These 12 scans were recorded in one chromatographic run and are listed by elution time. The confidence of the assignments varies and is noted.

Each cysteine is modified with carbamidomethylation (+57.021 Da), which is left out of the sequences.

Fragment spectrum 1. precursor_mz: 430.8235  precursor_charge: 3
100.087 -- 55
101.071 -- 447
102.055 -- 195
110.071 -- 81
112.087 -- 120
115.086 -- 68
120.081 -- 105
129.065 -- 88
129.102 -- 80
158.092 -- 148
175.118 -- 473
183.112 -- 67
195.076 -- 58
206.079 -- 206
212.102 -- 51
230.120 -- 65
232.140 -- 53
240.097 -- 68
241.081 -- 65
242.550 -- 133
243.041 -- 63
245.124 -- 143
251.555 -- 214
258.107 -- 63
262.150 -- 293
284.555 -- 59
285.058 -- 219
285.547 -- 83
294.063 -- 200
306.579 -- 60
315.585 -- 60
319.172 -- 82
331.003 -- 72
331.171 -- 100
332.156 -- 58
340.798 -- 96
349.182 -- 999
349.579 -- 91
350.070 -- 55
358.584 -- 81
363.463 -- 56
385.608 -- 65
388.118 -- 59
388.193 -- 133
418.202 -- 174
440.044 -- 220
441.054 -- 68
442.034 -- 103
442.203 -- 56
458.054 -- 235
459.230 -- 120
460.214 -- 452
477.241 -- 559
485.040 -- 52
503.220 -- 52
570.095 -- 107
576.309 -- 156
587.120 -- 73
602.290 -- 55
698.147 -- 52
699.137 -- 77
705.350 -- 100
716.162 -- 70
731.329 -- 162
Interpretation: QEM[+15.9949]QEVQSSR, carrying an iron(III) ion in place of three protons (+52.911 Da) at an undetermined site [highly likely, 90%]
Matched peaks: 101.071 a1 | 102.055 Imm-E | 112.087 Imm-R-NH3 | 158.092 y1-NH3 | 175.118 y1 | 230.120 y4-H2O++ | 240.097 QE-H2O internal | 245.124 y2-NH3 | 258.107 QE internal | 262.150 y2 | 331.171 y3-H2O | 332.156 y3-NH3 | 349.182 y3 | 440.044 b3-H2O | 458.054 b3 | 459.230 y4-H2O | 460.214 y4-NH3 | 477.241 y4 | 576.309 y5 | 705.350 y6

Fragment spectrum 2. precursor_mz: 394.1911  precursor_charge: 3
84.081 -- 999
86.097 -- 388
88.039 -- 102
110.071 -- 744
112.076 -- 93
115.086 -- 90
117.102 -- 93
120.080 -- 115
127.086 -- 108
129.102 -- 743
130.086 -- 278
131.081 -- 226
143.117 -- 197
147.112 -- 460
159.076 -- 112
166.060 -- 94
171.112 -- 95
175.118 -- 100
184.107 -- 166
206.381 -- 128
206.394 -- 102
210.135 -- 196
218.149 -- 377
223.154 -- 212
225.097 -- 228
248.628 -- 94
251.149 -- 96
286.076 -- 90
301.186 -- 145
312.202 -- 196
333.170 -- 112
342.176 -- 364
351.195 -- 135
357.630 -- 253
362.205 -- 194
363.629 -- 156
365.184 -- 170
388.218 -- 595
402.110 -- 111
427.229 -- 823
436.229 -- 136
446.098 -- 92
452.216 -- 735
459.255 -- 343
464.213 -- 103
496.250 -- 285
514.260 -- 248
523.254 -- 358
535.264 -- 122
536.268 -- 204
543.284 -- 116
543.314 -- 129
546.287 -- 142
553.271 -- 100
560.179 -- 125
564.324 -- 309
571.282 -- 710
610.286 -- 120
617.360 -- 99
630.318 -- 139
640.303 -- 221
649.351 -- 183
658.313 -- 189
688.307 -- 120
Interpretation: [+42.0106]-RLDSGSASM[+15.9949]AK [highly likely, 85%]; something else [less likely, 15%]
Matched peaks: 84.081 Imm-K-NH3 | 86.097 Imm-L/I | 88.039 Imm-D | 129.102 y1-H2O | 130.086 y1-NH3 | 147.112 y1 | 218.149 y2 | 248.628 b4-H2O++ | 301.186 y3-CH4SO | 312.202 b2 | 365.184 y3 | 388.218 y4-CH4SO | 427.229 b3 | 452.216 y4 | 459.255 y5-CH4SO | 496.250 b4-H2O | 514.260 b4 | 523.254 y5 | 543.284 a5 | 546.287 y6-CH4SO | 553.271 b5-H2O | 571.282 b5 | 610.286 y6 | 630.318 a6 | 640.303 b6-H2O | 658.313 b6

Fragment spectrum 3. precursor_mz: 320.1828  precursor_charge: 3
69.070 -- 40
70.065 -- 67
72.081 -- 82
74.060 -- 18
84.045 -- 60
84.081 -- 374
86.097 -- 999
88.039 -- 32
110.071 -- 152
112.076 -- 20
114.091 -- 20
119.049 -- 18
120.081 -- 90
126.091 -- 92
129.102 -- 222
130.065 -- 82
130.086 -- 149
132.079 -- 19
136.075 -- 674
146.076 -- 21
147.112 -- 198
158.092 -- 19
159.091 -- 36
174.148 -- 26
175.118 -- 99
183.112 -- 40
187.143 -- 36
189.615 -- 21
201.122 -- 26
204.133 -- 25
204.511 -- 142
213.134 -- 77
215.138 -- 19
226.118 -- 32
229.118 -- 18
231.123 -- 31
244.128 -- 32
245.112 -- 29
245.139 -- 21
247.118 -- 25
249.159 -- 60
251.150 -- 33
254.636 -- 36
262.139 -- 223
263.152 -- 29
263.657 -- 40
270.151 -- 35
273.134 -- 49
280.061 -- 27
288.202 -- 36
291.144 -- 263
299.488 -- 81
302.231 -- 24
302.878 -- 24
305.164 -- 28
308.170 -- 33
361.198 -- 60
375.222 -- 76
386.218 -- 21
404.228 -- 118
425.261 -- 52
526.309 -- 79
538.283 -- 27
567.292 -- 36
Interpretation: K[+42.0106]HIYIDK [about even, 40%]; [+42.0106]-KHIYIDK [less likely, 35%]; something else [less likely, 25%]
Matched peaks for the leading candidate: 74.060 y1++ | 84.081 Imm-K-NH3 | 86.097 Imm-L/I | 88.039 Imm-D | 110.071 Imm-H | 126.091 Imm-K(ac)-NH3 | 129.102 y1-H2O | 130.086 y1-NH3 | 136.075 Imm-Y | 146.076 b2-NH3++ | 147.112 y1 | 201.122 ID-CO internal | 229.118 ID internal | 244.128 y2-H2O | 245.112 y2-NH3 | 251.150 HI internal | 262.139 y2 | 291.144 b2-NH3 | 308.170 b2 | 375.222 y3 | 404.228 b3-NH3 | 538.283 y4 | 567.292 b4-NH3

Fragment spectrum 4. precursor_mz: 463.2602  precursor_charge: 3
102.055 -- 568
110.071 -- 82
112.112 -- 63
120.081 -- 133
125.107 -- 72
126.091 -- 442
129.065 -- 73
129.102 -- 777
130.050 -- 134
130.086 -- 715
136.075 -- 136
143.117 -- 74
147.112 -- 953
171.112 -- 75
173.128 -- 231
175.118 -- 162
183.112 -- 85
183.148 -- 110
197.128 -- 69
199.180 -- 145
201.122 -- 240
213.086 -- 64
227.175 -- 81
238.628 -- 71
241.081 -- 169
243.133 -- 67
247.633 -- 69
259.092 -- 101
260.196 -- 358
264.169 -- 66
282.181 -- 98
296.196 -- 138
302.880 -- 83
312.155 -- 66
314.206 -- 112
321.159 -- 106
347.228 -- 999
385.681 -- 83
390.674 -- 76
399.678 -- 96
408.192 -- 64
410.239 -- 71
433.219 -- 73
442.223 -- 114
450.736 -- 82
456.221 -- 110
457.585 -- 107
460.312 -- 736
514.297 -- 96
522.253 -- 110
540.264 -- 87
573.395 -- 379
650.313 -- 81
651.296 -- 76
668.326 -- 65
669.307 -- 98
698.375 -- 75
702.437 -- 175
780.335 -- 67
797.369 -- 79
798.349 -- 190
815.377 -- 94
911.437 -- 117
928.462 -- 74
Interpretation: [+42.0106]-KKEEEELISLK [highly likely, 90%]
Matched peaks: 102.055 Imm-E | 129.102 y1-H2O | 130.086 y1-NH3 | 143.117 a1 | 147.112 y1 | 171.112 b1 | 173.128 IS-CO internal | 183.112 IS-H2O internal | 199.180 LI-CO internal | 201.122 IS internal | 227.175 LI internal | 241.081 EE-H2O internal | 243.133 EL internal | 259.092 EE internal | 260.196 y2 | 282.181 b2-NH3 | 296.196 LIS-H2O internal | 314.206 LIS internal | 347.228 y3 | 399.678 b6-NH3++ | 408.192 b6++ | 410.239 b3-H2O | 456.221 b7-NH3++ | 457.585 parent-NH3+++ | 460.312 y4 | 540.264 b4-NH3 | 573.395 y5 | 668.326 b5-H2O | 669.307 b5-NH3 | 702.437 y6 | 797.369 b6-H2O | 798.349 b6-NH3 | 815.377 b6 | 911.437 b7-NH3 | 928.462 b7

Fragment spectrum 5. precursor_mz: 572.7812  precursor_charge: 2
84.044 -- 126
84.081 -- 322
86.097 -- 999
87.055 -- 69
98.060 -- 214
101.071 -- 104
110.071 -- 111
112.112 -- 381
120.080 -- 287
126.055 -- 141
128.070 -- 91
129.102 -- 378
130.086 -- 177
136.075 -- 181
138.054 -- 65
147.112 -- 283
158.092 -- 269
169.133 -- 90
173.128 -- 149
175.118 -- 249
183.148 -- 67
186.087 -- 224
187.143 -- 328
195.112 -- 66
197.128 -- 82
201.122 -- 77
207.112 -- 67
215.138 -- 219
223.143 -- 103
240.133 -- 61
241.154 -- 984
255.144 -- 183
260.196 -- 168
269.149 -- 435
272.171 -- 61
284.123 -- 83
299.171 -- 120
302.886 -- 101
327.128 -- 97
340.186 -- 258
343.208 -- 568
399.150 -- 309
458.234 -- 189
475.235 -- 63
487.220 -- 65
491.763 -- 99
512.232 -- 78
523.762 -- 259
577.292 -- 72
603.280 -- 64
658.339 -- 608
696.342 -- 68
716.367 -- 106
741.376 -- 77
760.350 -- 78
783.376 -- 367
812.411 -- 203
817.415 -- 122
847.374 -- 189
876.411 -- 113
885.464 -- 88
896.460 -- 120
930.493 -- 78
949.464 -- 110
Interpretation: [+26.0157]-ELAM[+15.9949]PGEDLK [highly likely, 90%]
Matched peaks: 84.044 Imm-E-H2O | 84.081 Imm-K-NH3 | 86.097 Imm-L/I | 128.070 a1 | 129.102 y1-H2O | 130.086 y1-NH3 | 147.112 y1 | 241.154 a2 | 260.196 y2 | 269.149 b2 | 284.123 PGE internal | 340.186 b3 | 399.150 PGED internal | 487.220 b4 | 512.232 PGEDL internal | 658.339 y6 | 741.376 y7-CH4SO | 812.411 y8-CH4SO | 876.411 y8

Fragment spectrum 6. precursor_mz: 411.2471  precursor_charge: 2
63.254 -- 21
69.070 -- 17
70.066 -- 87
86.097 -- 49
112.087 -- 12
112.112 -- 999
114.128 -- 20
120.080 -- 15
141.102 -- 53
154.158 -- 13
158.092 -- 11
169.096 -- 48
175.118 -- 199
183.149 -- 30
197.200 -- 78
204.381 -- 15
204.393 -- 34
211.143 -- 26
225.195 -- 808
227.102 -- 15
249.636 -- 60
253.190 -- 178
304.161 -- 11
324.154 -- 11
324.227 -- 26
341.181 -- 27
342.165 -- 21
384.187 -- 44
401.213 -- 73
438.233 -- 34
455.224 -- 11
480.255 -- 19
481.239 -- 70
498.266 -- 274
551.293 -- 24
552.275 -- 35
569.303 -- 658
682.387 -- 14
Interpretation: [+26.0157]-IIAPPER [highly likely, 85%]; something else [less likely, 15%]
Matched peaks: 70.066 Imm-P | 86.097 Imm-L/I | 112.087 Imm-R-NH3 | 112.112 a1 | 141.102 AP-CO internal | 158.092 y1-NH3 | 169.096 AP internal | 175.118 y1 | 225.195 a2 | 227.102 PE internal | 249.636 y4++ | 253.190 b2 | 304.161 y2 | 324.154 PPE internal | 324.227 b3 | 384.187 y3-NH3 | 401.213 y3 | 480.255 y4-H2O | 481.239 y4-NH3 | 498.266 y4 | 551.293 y5-H2O | 552.275 y5-NH3 | 569.303 y5 | 682.387 y6

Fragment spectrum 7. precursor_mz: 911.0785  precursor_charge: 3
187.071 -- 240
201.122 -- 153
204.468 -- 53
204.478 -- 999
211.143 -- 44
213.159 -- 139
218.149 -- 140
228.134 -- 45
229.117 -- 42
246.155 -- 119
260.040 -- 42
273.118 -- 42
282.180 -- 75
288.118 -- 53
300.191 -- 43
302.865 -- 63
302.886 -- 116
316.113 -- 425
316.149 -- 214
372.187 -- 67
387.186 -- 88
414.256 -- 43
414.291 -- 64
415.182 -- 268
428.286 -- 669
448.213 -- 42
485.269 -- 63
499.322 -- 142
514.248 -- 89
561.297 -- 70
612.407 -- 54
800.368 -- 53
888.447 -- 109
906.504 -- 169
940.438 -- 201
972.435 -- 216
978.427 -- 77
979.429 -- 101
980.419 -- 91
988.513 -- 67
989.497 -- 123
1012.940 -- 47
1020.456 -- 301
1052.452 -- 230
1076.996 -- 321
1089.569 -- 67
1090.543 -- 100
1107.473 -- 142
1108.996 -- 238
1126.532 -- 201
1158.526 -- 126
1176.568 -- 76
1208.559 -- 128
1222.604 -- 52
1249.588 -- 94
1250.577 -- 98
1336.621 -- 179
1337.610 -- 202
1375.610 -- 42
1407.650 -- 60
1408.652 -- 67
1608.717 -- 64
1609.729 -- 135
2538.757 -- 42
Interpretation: DAEVVLCGGTESM[+15.9949]SQSPYCVRNVR isolated at M+1 [highly likely, 85%]; something else [less likely, 15%]
Matched peaks: 187.071 b2 | 288.118 a3 | 316.113 b3 | 387.186 a4 | 415.182 b4 | 514.248 b5 | 800.368 y13++ | 940.438 y17-CH4SO++ | 972.435 y17++ | 1020.456 y18-CH4SO++ | 1052.452 y18++ | 1076.996 y19-CH4SO++ | 1108.996 y19++ | 1126.532 y20-CH4SO++ | 1158.526 y20++

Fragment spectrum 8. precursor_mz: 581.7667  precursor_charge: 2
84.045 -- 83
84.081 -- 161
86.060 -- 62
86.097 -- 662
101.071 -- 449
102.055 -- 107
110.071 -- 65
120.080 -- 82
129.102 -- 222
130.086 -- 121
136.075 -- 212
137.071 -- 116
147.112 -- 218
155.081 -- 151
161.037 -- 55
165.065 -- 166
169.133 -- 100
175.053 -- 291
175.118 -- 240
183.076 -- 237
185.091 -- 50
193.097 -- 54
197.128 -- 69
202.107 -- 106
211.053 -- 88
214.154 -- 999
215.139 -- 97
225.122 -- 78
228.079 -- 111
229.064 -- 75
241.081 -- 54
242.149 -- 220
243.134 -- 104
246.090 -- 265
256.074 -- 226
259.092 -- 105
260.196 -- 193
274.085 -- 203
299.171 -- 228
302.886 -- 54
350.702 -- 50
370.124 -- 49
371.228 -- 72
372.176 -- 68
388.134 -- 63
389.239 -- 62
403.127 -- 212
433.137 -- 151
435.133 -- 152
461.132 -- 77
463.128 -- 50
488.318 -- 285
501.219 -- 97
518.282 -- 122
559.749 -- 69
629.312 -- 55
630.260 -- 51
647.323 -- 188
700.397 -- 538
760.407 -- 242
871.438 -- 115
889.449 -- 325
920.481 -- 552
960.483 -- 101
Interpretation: [+42.0106]-CAELEEELK [highly likely, 90%]
Matched peaks: 84.045 Imm-E-H2O | 84.081 Imm-K-NH3 | 86.097 Imm-L/I | 102.055 Imm-E | 129.102 y1-H2O | 130.086 y1-NH3 | 147.112 y1 | 175.053 a1 | 246.090 a2 | 256.074 b2-H2O | 260.196 y2 | 274.085 b2 | 370.124 EEE-H2O internal | 371.228 y3-H2O | 372.176 ELE internal | 388.134 EEE internal | 389.239 y3 | 403.127 b3 | 501.219 ELEE internal | 518.282 y4 | 629.312 y5-H2O | 647.323 y5 | 760.407 y6 | 871.438 y7-H2O | 889.449 y7 | 960.483 y8

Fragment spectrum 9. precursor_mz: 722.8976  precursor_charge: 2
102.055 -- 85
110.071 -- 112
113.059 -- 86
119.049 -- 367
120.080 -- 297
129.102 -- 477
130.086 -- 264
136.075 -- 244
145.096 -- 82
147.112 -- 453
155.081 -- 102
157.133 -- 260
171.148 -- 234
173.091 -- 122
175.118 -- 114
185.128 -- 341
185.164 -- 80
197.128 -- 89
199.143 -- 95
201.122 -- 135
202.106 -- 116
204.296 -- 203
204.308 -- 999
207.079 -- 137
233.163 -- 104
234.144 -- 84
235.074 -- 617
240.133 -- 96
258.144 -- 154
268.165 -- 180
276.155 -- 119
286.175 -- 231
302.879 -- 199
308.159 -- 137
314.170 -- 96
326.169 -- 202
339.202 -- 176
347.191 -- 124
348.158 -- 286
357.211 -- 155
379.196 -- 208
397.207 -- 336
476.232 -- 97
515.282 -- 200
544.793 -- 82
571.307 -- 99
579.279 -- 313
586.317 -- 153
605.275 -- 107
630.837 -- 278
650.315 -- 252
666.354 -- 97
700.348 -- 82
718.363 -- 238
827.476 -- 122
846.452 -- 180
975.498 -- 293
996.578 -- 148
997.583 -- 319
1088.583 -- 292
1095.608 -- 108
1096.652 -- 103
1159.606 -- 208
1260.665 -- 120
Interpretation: LATALQ[+0.9840]KLEEAEK [almost certain, 99%]
Matched peaks: 102.055 Imm-E | 129.102 y1-H2O | 130.086 y1-NH3 | 147.112 y1 | 157.133 a2 | 185.128 b2 | 258.144 y2-H2O | 268.165 b3-H2O | 276.155 y2 | 286.175 b3 | 314.170 ALQ[+0.9840] internal | 339.202 b4-H2O | 347.191 y3 | 357.211 b4 | 476.232 y4 | 544.793 y9++ | 571.307 y10-H2O++ | 605.275 y5 | 630.837 y11++ | 666.354 y12++ | 700.348 y6-H2O | 718.363 y6 | 846.452 y7 | 975.498 y8 | 1088.583 y9 | 1159.606 y10 | 1260.665 y11

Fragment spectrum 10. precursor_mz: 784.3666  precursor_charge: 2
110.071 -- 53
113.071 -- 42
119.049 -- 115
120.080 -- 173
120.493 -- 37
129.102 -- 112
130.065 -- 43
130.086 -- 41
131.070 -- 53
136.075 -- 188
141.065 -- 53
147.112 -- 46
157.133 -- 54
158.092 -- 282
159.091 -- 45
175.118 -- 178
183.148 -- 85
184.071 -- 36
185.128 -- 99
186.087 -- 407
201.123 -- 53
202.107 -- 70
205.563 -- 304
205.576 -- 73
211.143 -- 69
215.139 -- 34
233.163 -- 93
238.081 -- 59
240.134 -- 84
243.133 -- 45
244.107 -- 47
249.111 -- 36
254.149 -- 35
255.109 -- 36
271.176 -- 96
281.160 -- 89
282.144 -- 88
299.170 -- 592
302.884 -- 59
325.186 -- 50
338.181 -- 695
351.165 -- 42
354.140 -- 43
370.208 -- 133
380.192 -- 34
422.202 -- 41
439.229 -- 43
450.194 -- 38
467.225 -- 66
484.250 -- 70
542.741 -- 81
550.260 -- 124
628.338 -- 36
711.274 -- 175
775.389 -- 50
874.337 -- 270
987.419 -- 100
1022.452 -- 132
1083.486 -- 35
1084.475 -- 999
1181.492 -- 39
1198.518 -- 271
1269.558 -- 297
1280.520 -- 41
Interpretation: no peptide assigned

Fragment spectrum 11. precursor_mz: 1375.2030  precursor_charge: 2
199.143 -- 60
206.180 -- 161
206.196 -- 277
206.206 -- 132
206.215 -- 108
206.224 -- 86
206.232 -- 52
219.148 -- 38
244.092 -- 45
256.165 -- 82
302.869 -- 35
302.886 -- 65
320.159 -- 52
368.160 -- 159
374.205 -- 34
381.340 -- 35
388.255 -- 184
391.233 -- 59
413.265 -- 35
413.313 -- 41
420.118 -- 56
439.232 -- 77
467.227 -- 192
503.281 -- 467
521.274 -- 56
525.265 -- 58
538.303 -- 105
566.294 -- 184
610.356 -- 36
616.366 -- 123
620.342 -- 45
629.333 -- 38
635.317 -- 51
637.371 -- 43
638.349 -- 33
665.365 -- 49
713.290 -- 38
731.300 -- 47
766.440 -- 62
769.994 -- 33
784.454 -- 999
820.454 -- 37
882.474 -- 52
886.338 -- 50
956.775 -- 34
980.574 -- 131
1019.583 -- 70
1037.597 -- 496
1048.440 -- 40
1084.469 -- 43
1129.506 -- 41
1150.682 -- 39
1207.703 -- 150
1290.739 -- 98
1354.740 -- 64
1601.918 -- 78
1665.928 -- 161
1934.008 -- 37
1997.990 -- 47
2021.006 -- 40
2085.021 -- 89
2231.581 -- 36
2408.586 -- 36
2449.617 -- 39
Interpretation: VVGYFVSGCDPTIM[+15.9949]GIGPVPAIN[+0.9840]GALK [almost certain, 99%]
Matched peaks: 199.143 b2 | 244.092 N[+0.9840]GA internal | 256.165 b3 | 320.159 VGY internal | 368.160 GYF internal | 388.255 y4 | 420.118 SGCD internal | 467.227 VGYF internal | 503.281 y5 | 525.265 PAIN[+0.9840]GA internal | 538.303 a5 | 566.294 b5 | 616.366 y6 | 629.333 PTIM[+15.9949]GI internal | 637.371 a6 | 665.365 b6 | 784.454 y8 | 980.574 y10 | 1037.597 y11 | 1084.469 b10 | 1150.682 y12 | 1207.703 y13 | 1290.739 y14-CH4SO | 1354.740 y14 | 1601.918 y17-CH4SO | 1665.928 y17 | 1934.008 y20-CH4SO | 1997.990 y20 | 2085.021 y21

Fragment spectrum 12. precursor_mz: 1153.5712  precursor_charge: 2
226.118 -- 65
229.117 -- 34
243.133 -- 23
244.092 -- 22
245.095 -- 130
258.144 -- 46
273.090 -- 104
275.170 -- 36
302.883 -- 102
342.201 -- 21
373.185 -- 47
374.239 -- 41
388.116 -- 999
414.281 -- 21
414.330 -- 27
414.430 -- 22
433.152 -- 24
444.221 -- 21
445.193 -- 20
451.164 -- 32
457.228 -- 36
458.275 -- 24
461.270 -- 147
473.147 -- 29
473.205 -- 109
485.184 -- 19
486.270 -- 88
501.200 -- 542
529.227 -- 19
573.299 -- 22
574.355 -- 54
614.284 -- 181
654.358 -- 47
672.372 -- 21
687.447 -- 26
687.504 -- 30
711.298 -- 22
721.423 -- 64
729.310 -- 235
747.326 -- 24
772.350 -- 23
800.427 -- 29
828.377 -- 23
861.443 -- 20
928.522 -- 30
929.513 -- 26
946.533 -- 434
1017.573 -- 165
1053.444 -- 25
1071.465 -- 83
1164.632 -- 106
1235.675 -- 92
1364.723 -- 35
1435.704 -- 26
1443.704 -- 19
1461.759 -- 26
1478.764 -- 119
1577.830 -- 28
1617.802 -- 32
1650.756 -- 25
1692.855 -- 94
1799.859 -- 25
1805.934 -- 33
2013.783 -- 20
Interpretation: [+26.0157]-DMDLIDVNEAFAPQFLSVQK [highly likely, 90%]
Matched peaks: 226.118 PQ internal | 229.117 DL internal | 244.092 NE internal | 245.095 a2 | 258.144 y2-NH3 | 273.090 b2 | 275.170 y2 | 342.201 DLI internal | 373.185 PQF internal | 374.239 y3 | 388.116 b3 | 444.221 FAPQ internal | 457.228 DLID internal | 461.270 y4 | 473.205 a4 | 486.270 PQFL internal | 501.200 b4 | 573.299 PQFLS internal | 574.355 y5 | 614.284 b5 | 672.372 PQFLSV internal | 711.298 b6-H2O | 721.423 y6 | 729.310 b6 | 828.377 b7 | 928.522 y8-H2O | 929.513 y8-NH3 | 946.533 y8 | 1017.573 y9 | 1053.444 b9-H2O | 1071.465 b9 | 1164.632 y10 | 1235.675 y11 | 1364.723 y12 | 1478.764 y13 | 1577.830 y14 | 1692.855 y15 | 1805.934 y16

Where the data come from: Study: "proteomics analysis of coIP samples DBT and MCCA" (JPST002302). This sample is of Mus musculus origin. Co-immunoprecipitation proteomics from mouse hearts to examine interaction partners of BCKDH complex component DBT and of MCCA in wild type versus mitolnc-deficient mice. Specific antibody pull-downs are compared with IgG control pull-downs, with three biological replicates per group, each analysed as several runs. Sample conditions: genotype: wild type; treatment: anti-MCCA antibody pull-down. Digestion: trypsin. Fragmentation was carried out by HCD, with Q Exactive as the instrument.